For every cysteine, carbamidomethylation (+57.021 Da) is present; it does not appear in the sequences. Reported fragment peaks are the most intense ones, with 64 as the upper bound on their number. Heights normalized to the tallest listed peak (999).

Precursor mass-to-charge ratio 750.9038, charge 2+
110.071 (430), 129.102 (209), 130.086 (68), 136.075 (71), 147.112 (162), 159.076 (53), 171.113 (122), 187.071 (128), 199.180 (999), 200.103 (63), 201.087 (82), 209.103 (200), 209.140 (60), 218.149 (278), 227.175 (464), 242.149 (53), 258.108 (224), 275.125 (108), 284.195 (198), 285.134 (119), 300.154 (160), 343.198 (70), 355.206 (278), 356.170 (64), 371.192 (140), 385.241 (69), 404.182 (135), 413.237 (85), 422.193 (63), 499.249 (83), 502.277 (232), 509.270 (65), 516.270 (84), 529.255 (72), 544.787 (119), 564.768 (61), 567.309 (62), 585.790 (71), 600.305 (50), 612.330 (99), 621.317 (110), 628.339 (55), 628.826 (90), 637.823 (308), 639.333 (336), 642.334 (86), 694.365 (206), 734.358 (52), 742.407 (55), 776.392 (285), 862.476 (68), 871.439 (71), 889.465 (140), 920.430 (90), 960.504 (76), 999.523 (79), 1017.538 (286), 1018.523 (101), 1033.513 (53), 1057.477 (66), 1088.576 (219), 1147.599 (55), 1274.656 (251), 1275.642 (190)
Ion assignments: {"a2": 199.18, "b2": 227.18, "H immonium": 110.07, "y5": 639.33, "y12 2+": 637.82, "y9": 1017.54, "y6": 776.39, "y3": 355.21, "y2": 218.15, "y12": 1274.66, "y4": 502.28, "internal-GEA": 258.11, "y10": 1088.58, "y1-H2O": 129.10, "y13 2+": 694.37, "internal-HA": 209.10, "b3": 284.20, "y1": 147.11, "internal-LGE": 300.15, "internal-LGEA": 371.19, "y7": 889.47, "internal-GE": 187.07, "internal-LG": 171.11, "y10 2+": 544.79, "internal-HF": 285.13, "internal-HH": 275.13, "b7": 612.33, "y12-H2O 2+": 628.83, "b12 2+": 642.33, "b4": 413.24, "internal-EA": 201.09, "b10": 999.52, "y8": 960.50, "a4": 385.24, "b9": 862.48, "y1-NH3": 130.09, "y9 2+": 509.27, "internal-FHA": 356.17, "internal-HHF": 422.19, "internal-AGA": 200.10, "internal-GAI": 242.15, "internal-GE-CO": 159.08, "y11-H2O 2+": 600.31}
Proposed peptide: ILGEAGAIHHFHAK
Confidence: secure
Mods: none | Formula: C69H105N21O17 | Calculated mass: 1499.7997 Da | Mass error: -4.5 ppm | Share of listed intensity explained: 82% | Bonds covered: 13 of 13 | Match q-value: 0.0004 | Measured neutral mass: 1499.793 Da

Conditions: The peptides come from proteins digested with trypsin. Mass spectrometer: Q Exactive. Fragmentation method: HCD.